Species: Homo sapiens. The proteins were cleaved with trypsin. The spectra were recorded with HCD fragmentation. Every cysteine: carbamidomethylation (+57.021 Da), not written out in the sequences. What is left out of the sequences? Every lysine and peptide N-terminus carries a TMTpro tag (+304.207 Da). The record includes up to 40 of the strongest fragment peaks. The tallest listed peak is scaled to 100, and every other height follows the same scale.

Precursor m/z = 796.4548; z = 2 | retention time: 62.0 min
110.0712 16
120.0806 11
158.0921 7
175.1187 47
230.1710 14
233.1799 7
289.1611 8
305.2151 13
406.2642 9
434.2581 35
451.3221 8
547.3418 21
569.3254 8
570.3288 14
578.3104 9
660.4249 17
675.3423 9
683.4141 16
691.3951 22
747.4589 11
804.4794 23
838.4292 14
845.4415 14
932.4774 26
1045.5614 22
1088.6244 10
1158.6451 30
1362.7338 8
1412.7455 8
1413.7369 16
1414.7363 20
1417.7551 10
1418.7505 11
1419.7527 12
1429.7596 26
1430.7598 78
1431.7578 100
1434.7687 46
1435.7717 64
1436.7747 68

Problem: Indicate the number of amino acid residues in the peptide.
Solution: The peptide is 12 residues long.

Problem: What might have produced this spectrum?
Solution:
1) ELLSGIGNISER 99%

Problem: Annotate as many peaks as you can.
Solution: y1-NH3 (158.0921); y1 (175.1187); cleaved tag (305.2151); a1 (406.2642); b1 (434.2581); b2 (547.3418); b3 (660.4249); y6 (675.3423); b4 (747.4589); b5 (804.4794); y8 (845.4415); y9 (932.4774); y10 (1045.5614); b8 (1088.6244); y11 (1158.6451)

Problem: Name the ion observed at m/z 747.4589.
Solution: mz=747.4589; ion=b4; description=the first 4 residues (ELLS), charge 1+